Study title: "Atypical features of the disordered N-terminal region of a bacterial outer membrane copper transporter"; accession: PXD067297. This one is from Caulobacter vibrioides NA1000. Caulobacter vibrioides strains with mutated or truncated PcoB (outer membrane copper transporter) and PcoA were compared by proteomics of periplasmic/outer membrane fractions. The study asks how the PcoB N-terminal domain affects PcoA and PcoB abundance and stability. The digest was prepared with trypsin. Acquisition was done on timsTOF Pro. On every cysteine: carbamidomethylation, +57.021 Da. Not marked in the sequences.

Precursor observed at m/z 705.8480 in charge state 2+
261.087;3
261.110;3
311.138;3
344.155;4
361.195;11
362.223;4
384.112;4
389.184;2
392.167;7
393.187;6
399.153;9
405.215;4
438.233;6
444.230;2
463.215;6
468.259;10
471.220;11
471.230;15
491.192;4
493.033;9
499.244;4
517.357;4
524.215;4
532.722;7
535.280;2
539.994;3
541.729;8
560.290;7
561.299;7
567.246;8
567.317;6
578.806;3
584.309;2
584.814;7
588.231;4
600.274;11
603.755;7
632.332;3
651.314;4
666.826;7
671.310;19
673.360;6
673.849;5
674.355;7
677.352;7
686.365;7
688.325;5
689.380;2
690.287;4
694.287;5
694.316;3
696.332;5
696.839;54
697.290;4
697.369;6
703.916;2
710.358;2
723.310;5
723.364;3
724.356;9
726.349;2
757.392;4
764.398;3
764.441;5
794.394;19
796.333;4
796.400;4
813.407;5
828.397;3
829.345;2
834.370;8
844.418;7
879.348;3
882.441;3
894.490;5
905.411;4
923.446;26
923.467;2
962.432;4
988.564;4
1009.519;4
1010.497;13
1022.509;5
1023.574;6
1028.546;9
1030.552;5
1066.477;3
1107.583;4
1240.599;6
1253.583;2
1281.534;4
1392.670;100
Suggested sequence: QPYVEAYQAWR (strong)
Explained intensity: 28%
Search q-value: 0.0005
Peak assignments: 361.195: y2, 389.184: b3, 471.220: b4-NH3, 560.290: y4, 600.274: b5-NH3, 671.310: b6-NH3, 688.325: b6, 696.839: parent-H2O^2+, 723.364: y5, 794.394: y6, 834.370: b7-NH3, 905.411: y7-H2O, 923.446: y7, 962.432: b8-NH3, 1022.509: y8